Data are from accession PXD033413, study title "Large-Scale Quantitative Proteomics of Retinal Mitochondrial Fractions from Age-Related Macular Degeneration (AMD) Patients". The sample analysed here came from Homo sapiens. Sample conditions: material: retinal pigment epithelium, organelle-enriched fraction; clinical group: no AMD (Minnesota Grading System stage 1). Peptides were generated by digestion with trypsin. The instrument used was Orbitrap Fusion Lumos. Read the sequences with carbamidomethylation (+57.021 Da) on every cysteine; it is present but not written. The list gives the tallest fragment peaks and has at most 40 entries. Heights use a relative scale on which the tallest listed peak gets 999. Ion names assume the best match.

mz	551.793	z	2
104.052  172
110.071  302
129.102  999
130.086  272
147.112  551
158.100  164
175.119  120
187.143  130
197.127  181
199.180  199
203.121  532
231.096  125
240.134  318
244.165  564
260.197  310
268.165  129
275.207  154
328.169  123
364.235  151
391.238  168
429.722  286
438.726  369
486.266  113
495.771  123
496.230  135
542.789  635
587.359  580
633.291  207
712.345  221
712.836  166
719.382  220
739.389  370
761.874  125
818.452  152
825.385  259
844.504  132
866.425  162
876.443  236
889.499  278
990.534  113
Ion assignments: {"Imm-M": 104.052, "y1-H2O": 129.102, "y1-NH3": 130.086, "y1": 147.112, "a2": 231.096, "y2": 260.197, "int(PVM)": 328.169, "y3": 391.238, "parent-H2O^2": 542.789, "y5": 587.359, "b6": 712.345, "b7-H2O": 825.385, "y7": 844.504}
Sequences that fit: {"EEEKPVMLK": "firm, 99%"}
PTMs: none; Share of listed intensity explained: 43%; Bond coverage: 5 of 8; Protein match: Inositol 1,4,5-trisphosphate-gated calcium channel ITPR1 (ITPR1, Q14643); Measured neutral mass: 1101.571 Da; Residues the ladder does not order: E3-K4, P5-V6